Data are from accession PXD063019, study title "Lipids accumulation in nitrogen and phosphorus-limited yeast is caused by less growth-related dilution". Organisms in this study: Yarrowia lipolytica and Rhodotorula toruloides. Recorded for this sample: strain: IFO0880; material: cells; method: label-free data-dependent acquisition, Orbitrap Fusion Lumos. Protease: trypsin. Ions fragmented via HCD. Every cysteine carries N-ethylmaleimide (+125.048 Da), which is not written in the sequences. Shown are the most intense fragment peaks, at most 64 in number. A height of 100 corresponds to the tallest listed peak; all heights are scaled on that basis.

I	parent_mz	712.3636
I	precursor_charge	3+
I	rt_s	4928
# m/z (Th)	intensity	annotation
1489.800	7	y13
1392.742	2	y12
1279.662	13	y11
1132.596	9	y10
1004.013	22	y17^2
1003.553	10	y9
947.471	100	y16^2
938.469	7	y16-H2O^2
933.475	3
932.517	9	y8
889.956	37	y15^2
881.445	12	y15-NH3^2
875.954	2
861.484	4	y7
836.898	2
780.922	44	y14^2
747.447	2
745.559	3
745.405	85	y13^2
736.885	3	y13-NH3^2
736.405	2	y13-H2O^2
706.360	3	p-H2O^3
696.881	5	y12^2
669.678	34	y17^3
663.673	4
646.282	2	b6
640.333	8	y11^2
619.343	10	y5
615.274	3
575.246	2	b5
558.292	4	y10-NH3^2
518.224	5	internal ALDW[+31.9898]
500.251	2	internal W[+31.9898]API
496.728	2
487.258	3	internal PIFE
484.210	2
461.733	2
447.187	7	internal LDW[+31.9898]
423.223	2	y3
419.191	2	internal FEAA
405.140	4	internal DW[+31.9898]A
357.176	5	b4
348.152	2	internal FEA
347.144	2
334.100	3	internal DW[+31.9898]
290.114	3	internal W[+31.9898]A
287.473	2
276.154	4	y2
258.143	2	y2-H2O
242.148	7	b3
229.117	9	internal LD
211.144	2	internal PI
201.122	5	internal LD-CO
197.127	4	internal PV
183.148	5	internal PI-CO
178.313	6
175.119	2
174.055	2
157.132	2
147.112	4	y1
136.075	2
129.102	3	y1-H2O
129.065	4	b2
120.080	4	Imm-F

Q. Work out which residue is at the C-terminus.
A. Lysine, i.e. K.

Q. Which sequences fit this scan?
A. GALDW[+31.9898]APIFEAANKPVFEK
P(correct): 0.90